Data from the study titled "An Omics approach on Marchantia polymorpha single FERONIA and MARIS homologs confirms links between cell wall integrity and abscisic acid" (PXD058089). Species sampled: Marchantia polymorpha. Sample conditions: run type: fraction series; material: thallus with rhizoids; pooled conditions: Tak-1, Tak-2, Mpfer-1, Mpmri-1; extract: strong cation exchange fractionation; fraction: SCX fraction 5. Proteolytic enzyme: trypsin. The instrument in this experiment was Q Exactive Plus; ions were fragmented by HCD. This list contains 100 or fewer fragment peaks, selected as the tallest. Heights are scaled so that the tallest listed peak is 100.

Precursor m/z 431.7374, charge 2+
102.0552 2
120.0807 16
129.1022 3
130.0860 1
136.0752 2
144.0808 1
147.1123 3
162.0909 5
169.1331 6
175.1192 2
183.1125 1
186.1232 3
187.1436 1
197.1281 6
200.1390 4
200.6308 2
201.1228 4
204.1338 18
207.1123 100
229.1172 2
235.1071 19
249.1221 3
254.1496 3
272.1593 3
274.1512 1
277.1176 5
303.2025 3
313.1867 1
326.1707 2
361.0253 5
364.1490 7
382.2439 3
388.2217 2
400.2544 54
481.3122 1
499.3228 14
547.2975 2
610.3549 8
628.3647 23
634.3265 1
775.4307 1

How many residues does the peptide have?
It has 8 residues.

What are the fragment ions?
147.1123 [y(1)], 204.1338 [y(2)], 303.2025 [y(3)], 400.2544 [y(4)], 200.6308 [y(4)^2], 499.3228 [y(5)], 628.3647 [y(6)], 775.4307 [y(7)], 388.2217 [y(7)^2], 235.1071 [b(2)], 364.1490 [b(3)], 129.1022 [y(1)-18], 130.0860 [y(1)-17], 186.1232 [y(2)-18], 382.2439 [y(4)-18], 610.3549 [y(6)-18], 207.1123 [a(2)], 169.1331 [internal VP-28], 197.1281 [internal VP], 201.1228 [internal EV-28], 229.1172 [internal EV], 249.1221 [internal FE-28], 254.1496 [internal PVG], 277.1176 [internal FE], 326.1707 [internal EVP], 102.0552 [Imm-E], 120.0807 [Imm-F]

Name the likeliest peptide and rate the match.
1. SFEVPVGK | high

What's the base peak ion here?
The ion at m/z 207.1123 is a(2), corresponding to the first 2 residues (SF), charge 1+, minus CO.

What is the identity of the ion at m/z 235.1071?
The peak at m/z 235.1071 is b(2): the first 2 residues (SF), charge 1+.

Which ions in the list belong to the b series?
b2 and b3.